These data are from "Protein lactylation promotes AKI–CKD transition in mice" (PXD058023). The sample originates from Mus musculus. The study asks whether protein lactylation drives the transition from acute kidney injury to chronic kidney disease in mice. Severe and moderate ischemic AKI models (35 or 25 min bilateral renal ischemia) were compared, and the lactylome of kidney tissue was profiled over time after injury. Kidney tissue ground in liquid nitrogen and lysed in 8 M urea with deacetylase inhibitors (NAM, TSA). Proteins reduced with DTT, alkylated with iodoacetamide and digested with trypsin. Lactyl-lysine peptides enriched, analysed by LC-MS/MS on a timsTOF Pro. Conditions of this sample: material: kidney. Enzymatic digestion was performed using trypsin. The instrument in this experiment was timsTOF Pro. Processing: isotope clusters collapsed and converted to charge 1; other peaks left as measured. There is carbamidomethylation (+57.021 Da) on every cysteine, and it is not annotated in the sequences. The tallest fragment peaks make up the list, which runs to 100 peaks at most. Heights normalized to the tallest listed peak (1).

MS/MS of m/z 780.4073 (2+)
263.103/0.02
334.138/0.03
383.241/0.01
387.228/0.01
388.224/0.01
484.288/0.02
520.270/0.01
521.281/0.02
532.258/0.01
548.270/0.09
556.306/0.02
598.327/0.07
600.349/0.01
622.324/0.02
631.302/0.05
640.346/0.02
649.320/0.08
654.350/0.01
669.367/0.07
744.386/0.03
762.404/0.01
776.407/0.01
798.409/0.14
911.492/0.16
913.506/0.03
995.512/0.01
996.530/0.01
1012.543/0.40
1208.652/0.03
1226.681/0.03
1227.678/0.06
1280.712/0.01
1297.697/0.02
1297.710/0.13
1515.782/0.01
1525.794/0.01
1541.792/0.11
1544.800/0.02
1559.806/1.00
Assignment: DFAK[+86.0368]TLEANTHVK
P(correct): 90%
PTMs: hydroxyisobutyrylation on K4
Formula: C69H110N18O23
Precursor mass error: +0.6 ppm
Intensity explained: 84%
Bond coverage: 9 of 12
Source protein: Tropomodulin-3 (Tmod3, Q9JHJ0)
Taxon: Mus musculus
Measured neutral mass: 1558.800 Da
Ion assignments:
383.241	y3
484.288	y4
598.327	y5
669.367	y6
798.409	y7
911.492	y8
1012.543	y9
1226.681	y10
1297.710	y11
263.103	b2
334.138	b3
548.270	b4
649.320	b5
762.404	b6
995.512	y9-NH3
1208.652	y10-H2O
631.302	b5-H2O
744.386	b6-H2O
1559.806	p